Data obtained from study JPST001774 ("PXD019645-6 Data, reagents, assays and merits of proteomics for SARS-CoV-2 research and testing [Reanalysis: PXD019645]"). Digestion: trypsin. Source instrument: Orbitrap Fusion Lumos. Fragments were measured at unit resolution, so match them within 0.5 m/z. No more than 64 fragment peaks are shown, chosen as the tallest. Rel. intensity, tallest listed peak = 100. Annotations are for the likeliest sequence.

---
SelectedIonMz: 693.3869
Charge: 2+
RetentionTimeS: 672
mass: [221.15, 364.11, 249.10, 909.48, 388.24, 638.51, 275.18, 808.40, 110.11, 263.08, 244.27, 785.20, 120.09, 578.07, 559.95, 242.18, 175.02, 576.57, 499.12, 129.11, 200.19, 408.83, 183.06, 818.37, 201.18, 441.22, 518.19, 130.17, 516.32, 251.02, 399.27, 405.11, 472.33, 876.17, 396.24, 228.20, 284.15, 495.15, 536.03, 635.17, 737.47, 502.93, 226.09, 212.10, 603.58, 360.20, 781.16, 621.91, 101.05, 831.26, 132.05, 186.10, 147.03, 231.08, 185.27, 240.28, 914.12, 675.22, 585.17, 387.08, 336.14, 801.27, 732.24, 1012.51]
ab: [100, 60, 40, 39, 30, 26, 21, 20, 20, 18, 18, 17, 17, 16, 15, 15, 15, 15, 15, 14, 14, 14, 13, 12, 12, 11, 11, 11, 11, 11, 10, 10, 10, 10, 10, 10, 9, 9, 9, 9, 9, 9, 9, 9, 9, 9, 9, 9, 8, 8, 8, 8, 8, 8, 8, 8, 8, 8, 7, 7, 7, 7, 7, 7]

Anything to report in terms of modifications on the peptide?
No modification to report.

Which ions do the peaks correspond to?
147.03	y1
275.18	y2
388.24	y3
737.47	y6
808.40	y7
909.48	y8
249.10	b2
364.11	b3
231.08	b2-H2O
221.15	a2
336.14	a3
120.09	immonium F

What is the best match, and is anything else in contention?
TFDLTAVSYLKK (0.99)

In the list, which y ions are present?
y1, y2, y3, y6, y7 and y8.

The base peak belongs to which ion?
For m/z 221.15, the assignment is a2: the first 2 residues (TF), charge 1+, minus CO.